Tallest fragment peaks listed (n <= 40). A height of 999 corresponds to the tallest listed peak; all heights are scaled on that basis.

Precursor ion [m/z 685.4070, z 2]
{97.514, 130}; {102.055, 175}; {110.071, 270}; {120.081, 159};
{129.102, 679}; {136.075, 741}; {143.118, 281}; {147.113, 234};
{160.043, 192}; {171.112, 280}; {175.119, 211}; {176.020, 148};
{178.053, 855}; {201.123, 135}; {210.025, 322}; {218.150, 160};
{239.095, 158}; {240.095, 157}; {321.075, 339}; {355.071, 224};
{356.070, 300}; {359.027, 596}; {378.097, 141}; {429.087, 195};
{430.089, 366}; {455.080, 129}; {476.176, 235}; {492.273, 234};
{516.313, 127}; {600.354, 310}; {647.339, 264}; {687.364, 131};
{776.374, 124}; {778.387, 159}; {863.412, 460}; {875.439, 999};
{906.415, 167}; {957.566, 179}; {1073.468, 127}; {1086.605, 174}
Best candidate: AVIEAEKIAQVAK - very strong, 99%
Chemical formula: C61H108N16O19
Theoretical neutral mass: 1368.7977 Da
Share of listed intensity explained: 24%
Bond coverage: 6 of 12
Neutral mass: 1368.799 Da
Residues the ladder does not order: A1-V2, A5-I8, A9-V11
Interpreted peaks: y(1)+ (147.113) | y(2)+ (218.150) | y(5)+ (516.313) | y(9)+ (957.566) | y(10)+ (1086.605) | y(11)++ (600.354) | b(2)+ (171.112) | y(1)-H2O+ (129.102) | y(2)-NH3+ (201.123) | a(2)+ (143.118) | immonium E (102.055)

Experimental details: The study covers Homo sapiens and Mus musculus. Cleavage enzyme: trypsin. For these measurements the instrument was Q Exactive.